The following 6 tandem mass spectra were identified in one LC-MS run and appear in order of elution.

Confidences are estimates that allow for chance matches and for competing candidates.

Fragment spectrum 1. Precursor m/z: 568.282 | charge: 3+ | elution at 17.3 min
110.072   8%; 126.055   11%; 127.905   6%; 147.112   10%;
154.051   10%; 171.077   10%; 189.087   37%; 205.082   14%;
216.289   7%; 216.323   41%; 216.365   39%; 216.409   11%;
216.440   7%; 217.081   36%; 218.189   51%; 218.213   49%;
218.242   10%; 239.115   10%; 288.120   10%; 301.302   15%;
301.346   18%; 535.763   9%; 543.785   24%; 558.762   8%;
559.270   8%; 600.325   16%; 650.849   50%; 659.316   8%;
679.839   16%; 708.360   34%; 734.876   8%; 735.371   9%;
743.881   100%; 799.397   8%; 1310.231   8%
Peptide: SEADTLPRSGEQERK, 90%
Calculated monoisotopic mass: 1701.8282 Da
Backbone bonds with an ion: 6 of 14
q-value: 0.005
Source protein: Hepatic and glial cell adhesion molecule (Hepacam, Q640R3)
Order taken from the database: S1-E2, P7-R14
Fragment annotation:
y1 147.112
a2 189.087
b2 217.081
b3 288.120
y9²⁺ 543.785
y10²⁺ 600.325
y11²⁺ 650.849
y12²⁺ 708.360
y13-H2O²⁺ 734.876
y13-NH3²⁺ 735.371
y13²⁺ 743.881
y14-H2O²⁺ 799.397

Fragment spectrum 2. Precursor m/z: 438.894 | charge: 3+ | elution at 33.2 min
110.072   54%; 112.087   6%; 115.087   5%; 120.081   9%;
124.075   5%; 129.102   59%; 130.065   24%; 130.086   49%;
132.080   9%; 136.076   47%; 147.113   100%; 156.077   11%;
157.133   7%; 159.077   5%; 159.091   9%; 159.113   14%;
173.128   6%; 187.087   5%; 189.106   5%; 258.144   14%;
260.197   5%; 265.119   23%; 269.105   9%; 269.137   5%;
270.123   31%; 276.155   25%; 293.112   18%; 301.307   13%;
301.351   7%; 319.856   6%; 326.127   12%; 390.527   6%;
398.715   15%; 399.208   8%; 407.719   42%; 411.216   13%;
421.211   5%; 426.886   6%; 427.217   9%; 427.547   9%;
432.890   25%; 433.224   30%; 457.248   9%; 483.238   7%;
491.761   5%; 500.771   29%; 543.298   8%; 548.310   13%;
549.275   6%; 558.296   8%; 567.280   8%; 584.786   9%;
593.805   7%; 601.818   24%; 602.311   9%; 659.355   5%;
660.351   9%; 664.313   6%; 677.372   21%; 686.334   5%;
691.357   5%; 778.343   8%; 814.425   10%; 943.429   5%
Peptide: QWSVHSRWTK, 99%
Calculated monoisotopic mass: 1313.6629 Da
Backbone bonds with an ion: 6 of 9
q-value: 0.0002
Source protein: Dual specificity calcium/calmodulin-dependent 3',5'-cyclic nucleotide phosphodiesterase 1B (Pde1b, Q01065)
Order taken from the database: S6-T9
Fragment annotation:
immonium H 110.072
immonium R-NH3 112.087
y1-H2O 129.102
y1-NH3 130.086
y1 147.113
immonium W 159.091
y6-H2O²⁺ 398.715
y6-NH3²⁺ 399.208
y6²⁺ 407.719
parent-H2O³⁺ 432.890
parent-NH3³⁺ 433.224
y7²⁺ 457.248
b4-H2O 483.238
y8-H2O²⁺ 491.761
y8²⁺ 500.771
HSRW internal 567.280
b9²⁺ 584.786
y9²⁺ 593.805
y5-H2O 659.355
y5-NH3 660.351
y5 677.372
y6 814.425

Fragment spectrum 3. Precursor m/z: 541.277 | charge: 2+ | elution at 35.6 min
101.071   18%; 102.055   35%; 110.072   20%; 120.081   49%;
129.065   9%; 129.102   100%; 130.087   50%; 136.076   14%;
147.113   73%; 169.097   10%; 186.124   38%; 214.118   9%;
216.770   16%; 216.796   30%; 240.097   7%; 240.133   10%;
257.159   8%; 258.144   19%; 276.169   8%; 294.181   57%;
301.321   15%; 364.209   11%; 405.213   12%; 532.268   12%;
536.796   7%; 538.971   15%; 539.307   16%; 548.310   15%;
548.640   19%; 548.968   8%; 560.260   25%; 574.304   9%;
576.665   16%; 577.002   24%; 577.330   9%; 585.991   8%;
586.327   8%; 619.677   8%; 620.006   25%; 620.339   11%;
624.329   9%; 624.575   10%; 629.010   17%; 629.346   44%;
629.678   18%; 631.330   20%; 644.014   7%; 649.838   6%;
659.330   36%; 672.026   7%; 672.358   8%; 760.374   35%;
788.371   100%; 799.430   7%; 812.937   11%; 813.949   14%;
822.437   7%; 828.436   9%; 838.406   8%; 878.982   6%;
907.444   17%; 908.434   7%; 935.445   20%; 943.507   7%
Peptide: SRGCGVVEFK, 99%
Calculated monoisotopic mass: 1080.5386 Da
Backbone bonds with an ion: 5 of 9
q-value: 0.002
Source protein: Myelin expression factor 2 (Myef2, Q8C854)
Order taken from the database: S1-R2, G3-V6
Fragment annotation:
immonium E 102.055
immonium F 120.081
y1-H2O 129.102
y1-NH3 130.087
y1 147.113
y2-H2O 276.169
y2 294.181
y3-H2O 405.213
parent-H2O²⁺ 532.268
b6 560.260
a7 631.330
b7 659.330
a8 760.374
b8 788.371
y8 838.406
a9 907.444
b9 935.445

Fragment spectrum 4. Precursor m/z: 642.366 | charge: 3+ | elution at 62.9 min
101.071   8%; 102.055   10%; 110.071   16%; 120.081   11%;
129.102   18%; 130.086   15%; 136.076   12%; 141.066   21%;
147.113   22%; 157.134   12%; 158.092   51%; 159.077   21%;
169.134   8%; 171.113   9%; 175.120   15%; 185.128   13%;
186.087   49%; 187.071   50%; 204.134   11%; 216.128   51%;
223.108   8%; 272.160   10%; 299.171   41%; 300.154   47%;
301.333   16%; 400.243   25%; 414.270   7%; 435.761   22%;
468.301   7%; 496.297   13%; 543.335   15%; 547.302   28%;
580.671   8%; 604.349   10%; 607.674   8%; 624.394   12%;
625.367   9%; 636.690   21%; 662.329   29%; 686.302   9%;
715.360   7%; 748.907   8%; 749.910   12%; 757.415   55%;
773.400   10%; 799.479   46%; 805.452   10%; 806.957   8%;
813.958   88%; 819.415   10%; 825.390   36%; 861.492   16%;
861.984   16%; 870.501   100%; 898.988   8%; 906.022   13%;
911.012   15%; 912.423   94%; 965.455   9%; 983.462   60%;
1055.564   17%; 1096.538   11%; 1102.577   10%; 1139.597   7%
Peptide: NALIGRVVCEAPTRLQGK, 99%
Calculated monoisotopic mass: 1924.0676 Da
Backbone bonds with an ion: 9 of 17
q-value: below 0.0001
Source protein: SLIT and NTRK-like protein 1 (Slitrk1, Q810C1)
Order taken from the database: G5-V8, C9-E10, P12-Q16
Fragment annotation:
immonium Q 101.071
immonium E 102.055
y1-H2O 129.102
y1-NH3 130.086
y1 147.113
AL-CO internal 157.134
a2 158.092
IG internal 171.113
AL internal 185.128
b2 186.087
y2 204.134
b3 299.171
y7²⁺ 400.243
y8²⁺ 435.761
y16³⁺ 580.671
y17³⁺ 604.349
parent-NH3³⁺ 636.690
y14-NH3²⁺ 748.907
y14²⁺ 757.415
y7 799.479
y15-NH3²⁺ 805.452
y15²⁺ 813.958
y16-NH3²⁺ 861.984
y17²⁺ 906.022
b10 1055.564
y10 1102.577
Probable second peptide in the scan: GELASYDMQLR, charge 2, m/z 641.81; its peaks: y1 175.120, b2 187.071, b3 300.154, y4 547.302, y5 662.329, y6 825.390, y7 912.423, y8 983.462, y9 1096.538

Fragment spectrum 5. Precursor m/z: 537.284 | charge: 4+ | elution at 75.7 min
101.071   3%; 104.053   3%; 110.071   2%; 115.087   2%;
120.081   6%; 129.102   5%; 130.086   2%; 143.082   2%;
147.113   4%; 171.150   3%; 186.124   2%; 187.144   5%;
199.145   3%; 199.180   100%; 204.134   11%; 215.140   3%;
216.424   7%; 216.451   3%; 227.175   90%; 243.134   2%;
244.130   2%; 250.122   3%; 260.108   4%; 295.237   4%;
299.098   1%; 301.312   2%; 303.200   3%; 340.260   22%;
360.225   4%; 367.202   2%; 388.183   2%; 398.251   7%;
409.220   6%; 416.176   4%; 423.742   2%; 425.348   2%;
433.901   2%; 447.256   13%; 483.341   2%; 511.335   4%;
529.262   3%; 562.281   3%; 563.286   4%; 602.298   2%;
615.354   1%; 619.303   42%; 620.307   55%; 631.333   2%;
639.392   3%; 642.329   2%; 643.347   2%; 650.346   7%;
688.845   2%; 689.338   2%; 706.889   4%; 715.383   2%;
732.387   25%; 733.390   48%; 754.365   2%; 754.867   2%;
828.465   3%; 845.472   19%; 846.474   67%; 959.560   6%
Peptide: RLQLQMDNLESRVALECK, 90%
Calculated monoisotopic mass: 2145.1034 Da
Backbone bonds with an ion: 8 of 17
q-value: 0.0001
Order taken from the database: R1-Q3, N8-V13, A14-E16
Fragment annotation:
immonium Q 101.071
immonium M 104.053
y1-H2O 129.102
y1-NH3 130.086
y1 147.113
y2 250.122
b3 398.251
a4 483.341
b4 511.335
y5 563.286
y11²⁺ 631.333
b5 639.392
y12²⁺ 688.845
y13²⁺ 754.365
y13²⁺ isotope 754.867

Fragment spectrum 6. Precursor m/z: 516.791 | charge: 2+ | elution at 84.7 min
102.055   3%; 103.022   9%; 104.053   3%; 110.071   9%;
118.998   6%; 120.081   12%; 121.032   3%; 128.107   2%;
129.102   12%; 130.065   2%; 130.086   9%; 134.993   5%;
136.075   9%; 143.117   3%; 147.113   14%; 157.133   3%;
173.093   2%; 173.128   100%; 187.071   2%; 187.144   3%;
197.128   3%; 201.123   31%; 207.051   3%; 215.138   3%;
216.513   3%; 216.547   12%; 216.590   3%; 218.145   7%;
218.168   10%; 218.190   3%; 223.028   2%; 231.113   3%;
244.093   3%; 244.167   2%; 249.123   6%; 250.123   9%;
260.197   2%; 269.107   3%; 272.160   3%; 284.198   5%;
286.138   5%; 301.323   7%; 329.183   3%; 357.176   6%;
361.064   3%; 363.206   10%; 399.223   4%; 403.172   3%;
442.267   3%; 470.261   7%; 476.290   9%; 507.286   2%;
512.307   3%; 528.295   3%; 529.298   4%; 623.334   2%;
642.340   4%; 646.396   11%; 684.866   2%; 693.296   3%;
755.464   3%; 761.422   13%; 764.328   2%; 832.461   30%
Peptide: SLADGILLCK, 99%
Calculated monoisotopic mass: 1031.5685 Da
Backbone bonds with an ion: 7 of 9
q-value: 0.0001
Source protein: Plastin-1 (Pls1, Q3V0K9)
Order taken from the database: S1-L2, G5-I6
Fragment annotation:
y1-H2O 129.102
y1-NH3 130.086
y1 147.113
a2 173.128
AD internal 187.071
b2 201.123
ADG internal 244.093
a3 244.167
y2 250.123
b3 272.160
GIL internal 284.198
DGI internal 286.138
LADG internal 357.176
y3 363.206
DGIL internal 399.223
y4 476.290
y6 646.396
y7 761.422
y8 832.461

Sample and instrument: This one is from Mus musculus. The sample: strain: C57BL/10J; extract: SDS lysate, MED FASP LysC and trypsin digest. Enzyme used for proteolysis: trypsin. The instrument in this experiment was Q Exactive HF; ions were fragmented by HCD.